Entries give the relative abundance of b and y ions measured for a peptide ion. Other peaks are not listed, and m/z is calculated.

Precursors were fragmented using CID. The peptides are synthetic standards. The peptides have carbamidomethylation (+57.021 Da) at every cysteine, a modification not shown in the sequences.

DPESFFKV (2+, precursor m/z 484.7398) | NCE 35
1. (213.09 24) b2
2. (246.18 31) y2
3. (314.18 4) y5^2
4. (342.13 38) b3
5. (378.70 4) y6^2
6. (393.25 35) y3
7. (426.20 94) b7^2
8. (427.23 57) y7^2
9. (429.16 22) b4
10. (540.32 41) y4
11. (576.23 15) b5
12. (627.35 70) y5
13. (723.30 100) b6
14. (756.39 37) y6
15. (851.39 63) b7
16. (853.45 1) y7

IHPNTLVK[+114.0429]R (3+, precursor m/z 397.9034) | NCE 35
1. (175.12 8) y1
2. (209.13 3) y2^2
3. (251.15 45) b2
4. (258.67 21) y3^2
5. (282.15 24) b5^2
6. (315.21 33) y4^2
7. (338.69 43) b6^2
8. (348.20 2) b3
9. (365.73 6) y5^2
10. (388.23 32) b7^2
11. (417.26 77) y2
12. (422.75 1) y6^2
13. (462.25 37) b4
14. (471.28 100) y7^2
15. (509.30 10) b8^2
16. (516.33 98) y3
17. (539.81 44) y8^2
18. (563.29 20) b5
19. (629.41 6) y4
20. (676.38 19) b6
21. (730.46 1) y5
22. (775.45 2) b7

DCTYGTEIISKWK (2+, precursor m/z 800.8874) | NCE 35
1. (276.06 5) b2
2. (333.19 15) y2
3. (377.11 7) b3
4. (461.29 6) y3
5. (502.79 1) y8^2
6. (531.30 4) y9^2
7. (540.18 2) b4
8. (548.32 28) y4
9. (597.20 3) b5
10. (612.83 8) y10^2
11. (661.40 20) y5
12. (663.36 34) y11^2
13. (698.24 3) b6
14. (727.83 2) b12^2
15. (743.37 100) y12^2
16. (774.49 19) y6
17. (827.29 4) b7
18. (903.53 14) y7
19. (940.37 7) b8
20. (1004.58 14) y8
21. (1053.46 7) b9
22. (1061.60 58) y9
23. (1140.49 3) b10
24. (1224.66 29) y10
25. (1268.58 2) b11
26. (1325.71 14) y11
27. (1454.66 10) b12

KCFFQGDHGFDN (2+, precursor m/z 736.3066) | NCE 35
1. (248.09 1) y2
2. (289.13 3) b2
3. (395.16 1) y3
4. (436.20 3) b3
5. (452.18 2) y4
6. (510.72 4) b8^2
7. (539.23 9) b9^2
8. (583.27 5) b4
9. (589.24 12) y5
10. (612.77 22) b10^2
11. (670.28 100) b11^2
12. (672.26 9) y11^2
13. (704.26 3) y6
14. (711.33 8) b5
15. (761.28 13) y7
16. (768.35 2) b6
17. (883.38 16) b7
18. (889.34 2) y8
19. (1020.44 17) b8
20. (1036.41 9) y9
21. (1077.46 4) b9
22. (1183.48 11) y10
23. (1224.53 1) b10
24. (1343.51 16) y11